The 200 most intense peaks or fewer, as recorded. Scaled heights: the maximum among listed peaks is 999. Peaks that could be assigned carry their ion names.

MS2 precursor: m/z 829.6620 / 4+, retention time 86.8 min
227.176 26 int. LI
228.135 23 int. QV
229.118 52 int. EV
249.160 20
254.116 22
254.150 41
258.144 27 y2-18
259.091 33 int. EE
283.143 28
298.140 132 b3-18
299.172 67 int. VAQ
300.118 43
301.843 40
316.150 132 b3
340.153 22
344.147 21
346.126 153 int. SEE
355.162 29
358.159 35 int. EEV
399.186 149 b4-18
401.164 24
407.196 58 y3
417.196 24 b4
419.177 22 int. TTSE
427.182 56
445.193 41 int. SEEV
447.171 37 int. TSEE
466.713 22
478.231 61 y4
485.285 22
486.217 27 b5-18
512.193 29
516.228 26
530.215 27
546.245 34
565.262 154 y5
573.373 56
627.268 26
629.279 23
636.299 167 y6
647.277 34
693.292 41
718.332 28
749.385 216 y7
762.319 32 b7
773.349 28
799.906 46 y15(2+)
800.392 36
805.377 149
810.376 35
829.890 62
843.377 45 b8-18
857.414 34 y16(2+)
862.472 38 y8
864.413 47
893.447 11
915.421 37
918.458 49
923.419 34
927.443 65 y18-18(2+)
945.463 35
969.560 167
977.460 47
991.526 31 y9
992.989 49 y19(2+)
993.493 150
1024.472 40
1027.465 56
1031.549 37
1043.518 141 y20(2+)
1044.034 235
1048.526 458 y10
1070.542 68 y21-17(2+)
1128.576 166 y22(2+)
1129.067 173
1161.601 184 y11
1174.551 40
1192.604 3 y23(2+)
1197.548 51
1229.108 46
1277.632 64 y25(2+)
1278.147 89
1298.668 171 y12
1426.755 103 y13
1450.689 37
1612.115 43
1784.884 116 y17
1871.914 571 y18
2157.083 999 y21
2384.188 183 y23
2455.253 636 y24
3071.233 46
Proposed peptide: DVTTSEEVAQVATISAN(deam)GDKHIGELIASAMEK [confident, 98%]
Elemental formula: C139H231N37O54S; Monoisotopic mass: 3314.6188 Da; Mass error: +0.0 ppm; Explained intensity: 70%; Cleavages seen: 24 of 31; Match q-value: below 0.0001; Protein match: Heat shock protein 60 (SMACR_02337, A0A8S8ZTK5); Neutral mass: 3314.619 Da; Residues whose order the peaks leave open: D1-T3, S5-E7, G18-D19, M30-K32

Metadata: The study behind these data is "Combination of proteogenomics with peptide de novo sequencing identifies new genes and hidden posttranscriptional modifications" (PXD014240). Material from Sordaria macrospora was analysed. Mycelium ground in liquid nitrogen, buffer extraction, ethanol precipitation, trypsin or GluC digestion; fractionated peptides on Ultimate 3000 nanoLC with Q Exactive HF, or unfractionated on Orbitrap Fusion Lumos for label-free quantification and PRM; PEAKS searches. Sample conditions: strain: R19027 (wild type); genotype: wild type; genome: PRJNA391581; material: mycelium; time: 7 days; medium: BMM liquid medium; method: trypsin digestion, pH 8. Peptides were produced with trypsin as the protease.